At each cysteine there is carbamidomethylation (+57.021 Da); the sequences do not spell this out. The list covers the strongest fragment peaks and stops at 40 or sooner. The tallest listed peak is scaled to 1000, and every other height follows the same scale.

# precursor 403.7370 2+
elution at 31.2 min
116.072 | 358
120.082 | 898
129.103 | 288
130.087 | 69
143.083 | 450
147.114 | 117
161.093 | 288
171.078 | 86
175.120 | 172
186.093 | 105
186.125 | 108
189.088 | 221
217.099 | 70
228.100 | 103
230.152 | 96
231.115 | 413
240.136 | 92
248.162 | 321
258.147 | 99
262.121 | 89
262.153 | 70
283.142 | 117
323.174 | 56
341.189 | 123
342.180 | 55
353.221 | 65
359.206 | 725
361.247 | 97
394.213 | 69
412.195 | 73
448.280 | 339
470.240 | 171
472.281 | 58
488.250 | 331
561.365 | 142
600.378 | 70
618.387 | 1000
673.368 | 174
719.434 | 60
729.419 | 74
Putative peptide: STGLSLTK (very high)
Error: +6.1 ppm; Organism: Homo sapiens
Peak labels: y1-H2O at 129.103, y1-NH3 at 130.087, y1 at 147.114, a2 at 161.093, b2-H2O at 171.078, b2 at 189.088, b3-H2O at 228.100, y2-H2O at 230.152, int GLS-H2O at 240.136, y2 at 248.162, int GLS at 258.147, y3 at 361.247, y4 at 448.280, y5 at 561.365, y6-H2O at 600.378, y6 at 618.387, y7 at 719.434

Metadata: Source organism: Homo sapiens. Fragmentation mode: HCD.